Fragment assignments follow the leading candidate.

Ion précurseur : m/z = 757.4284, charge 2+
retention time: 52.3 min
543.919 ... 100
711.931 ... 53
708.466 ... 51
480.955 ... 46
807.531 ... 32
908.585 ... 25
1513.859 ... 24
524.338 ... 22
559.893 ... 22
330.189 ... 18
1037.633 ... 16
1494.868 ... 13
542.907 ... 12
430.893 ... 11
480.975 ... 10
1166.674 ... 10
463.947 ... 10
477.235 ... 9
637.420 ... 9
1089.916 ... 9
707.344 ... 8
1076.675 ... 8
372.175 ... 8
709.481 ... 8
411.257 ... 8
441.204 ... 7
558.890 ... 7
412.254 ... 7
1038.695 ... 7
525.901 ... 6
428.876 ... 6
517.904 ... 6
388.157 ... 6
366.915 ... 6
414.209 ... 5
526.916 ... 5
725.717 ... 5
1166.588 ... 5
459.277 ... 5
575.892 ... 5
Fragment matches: [(411.26, "y3"), (524.34, "y4"), (637.42, "y5"), (708.47, "y6"), (807.53, "y7"), (908.59, "y8"), (1037.63, "y9"), (1166.67, "y10"), (477.24, "b4"), (707.34, "b6"), (330.19, "b3-H2O"), (1513.86, "precursor")]
Best hit: FSLEETVAILHVR (very high)
Modified residues: none | Chemical formula: C69H112N18O20 | Monoisotopic mass: 1512.8300 Da | Mass error: +8.1 ppm | Share of listed intensity explained: 37% | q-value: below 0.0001

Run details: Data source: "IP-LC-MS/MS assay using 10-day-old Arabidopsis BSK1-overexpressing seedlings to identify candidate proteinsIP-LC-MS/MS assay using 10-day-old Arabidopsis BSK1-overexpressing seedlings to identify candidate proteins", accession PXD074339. Material from Arabidopsis thaliana was analysed. Sample details: material: seedlings; time: 10 days; extract: anti-GFP immunoprecipitation. Proteins were subjected to digestion with trypsin. Instrument and fragmentation method: timsTOF Pro, CID.